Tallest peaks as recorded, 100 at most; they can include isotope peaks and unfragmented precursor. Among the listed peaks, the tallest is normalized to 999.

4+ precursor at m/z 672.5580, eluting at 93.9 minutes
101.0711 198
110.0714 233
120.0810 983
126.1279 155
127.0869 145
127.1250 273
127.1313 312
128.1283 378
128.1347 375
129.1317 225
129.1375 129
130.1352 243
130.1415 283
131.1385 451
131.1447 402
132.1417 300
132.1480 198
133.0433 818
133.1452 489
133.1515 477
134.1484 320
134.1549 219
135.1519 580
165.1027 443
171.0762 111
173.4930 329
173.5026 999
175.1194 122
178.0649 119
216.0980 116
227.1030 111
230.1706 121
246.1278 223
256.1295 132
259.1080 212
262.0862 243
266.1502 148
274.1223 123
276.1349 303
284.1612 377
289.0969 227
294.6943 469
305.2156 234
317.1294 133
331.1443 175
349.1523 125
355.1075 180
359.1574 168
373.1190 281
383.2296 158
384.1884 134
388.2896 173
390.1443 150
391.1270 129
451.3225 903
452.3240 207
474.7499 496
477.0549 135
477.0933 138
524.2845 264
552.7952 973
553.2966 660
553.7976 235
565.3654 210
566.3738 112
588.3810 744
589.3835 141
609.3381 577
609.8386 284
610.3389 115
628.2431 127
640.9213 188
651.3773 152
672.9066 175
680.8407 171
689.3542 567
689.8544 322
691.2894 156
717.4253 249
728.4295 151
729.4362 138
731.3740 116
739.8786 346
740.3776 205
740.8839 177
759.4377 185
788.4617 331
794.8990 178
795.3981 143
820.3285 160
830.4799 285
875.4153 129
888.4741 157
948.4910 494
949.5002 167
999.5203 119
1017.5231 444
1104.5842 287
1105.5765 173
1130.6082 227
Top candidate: FQGPTC[+57.0215]ETC[+57.0215]QTC[+57.0215]LGVC[+57.0215]AEHK[+304.2071] [99%]
Modifications: carbamidomethylation on C6, carbamidomethylation on C9, carbamidomethylation on C12, carbamidomethylation on C16 and a TMTpro tag on K20
Formula: C104[13C]7H176N30[15N]2O37S4
Calculated mass: 2686.1933 Da
Error: +3.6 ppm
Bonds covered: 13 of 19
Measured neutral mass: 2686.203 Da
Stretches of unproven order: F1-Q2, G3-C6, T8-Q10
Ion assignments: 101.0711 [Q immonium], 110.0714 [H immonium], 120.0810 [F immonium], 126.1279 [tag reporter], 127.1250 [tag reporter], 127.1313 [tag reporter], 128.1283 [tag reporter], 128.1347 [tag reporter], 129.1317 [tag reporter], 129.1375 [tag reporter], 130.1352 [tag reporter], 130.1415 [tag reporter], 131.1385 [tag reporter], 131.1447 [tag reporter], 132.1417 [tag reporter], 132.1480 [tag reporter], 133.0433 [C(cam) immonium], 133.1452 [tag reporter], 133.1515 [tag reporter], 134.1484 [tag reporter], 134.1549 [tag reporter], 135.1519 [tag reporter], 246.1278 [internal C[+57.0215]L-CO], 256.1295 [internal GPT], 259.1080 [b2-NH3], 262.0862 [internal TC[+57.0215]], 274.1223 [internal C[+57.0215]L], 276.1349 [b2], 289.0969 [internal C[+57.0215]Q], 294.6943 [y2^2], 305.2156 [whole tag], 317.1294 [internal GVC[+57.0215]], 331.1443 [internal C[+57.0215]LG], 373.1190 [internal TC[+57.0215]E-H2O], 384.1884 [internal QGPT], 390.1443 [internal TC[+57.0215]Q], 391.1270 [internal TC[+57.0215]E], 451.3225 [y1], 452.3240 [y1+i], 474.7499 [y5^2], 524.2845 [y6^2], 552.7952 [y7^2], 553.2966 [y7^2+i], 553.7976 [y7^2+2i], 588.3810 [y2], 589.3835 [y2+i], 609.3381 [y8^2], 609.8386 [y8^2+i], 610.3389 [y8^2+2i], 680.8407 [y9-NH3^2], 689.3542 [y9^2], 689.8544 [y9^2+i], 691.2894 [b6], 717.4253 [y3], 739.8786 [y10^2], 740.3776 [y10^2+i], 740.8839 [y10^2+2i], 788.4617 [y4], 794.8990 [y11-H2O^2], 795.3981 [y11-H2O^2+i], 820.3285 [b7], 875.4153 [y12-NH3^2], 948.4910 [y5], 949.5002 [y5+i], 1104.5842 [y7]

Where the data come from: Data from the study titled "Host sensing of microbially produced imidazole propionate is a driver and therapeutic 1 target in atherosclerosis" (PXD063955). The sample derives from Mus musculus. The peptides result from digestion with trypsin. The spectra come from Orbitrap Fusion, and fragmentation was by HCD.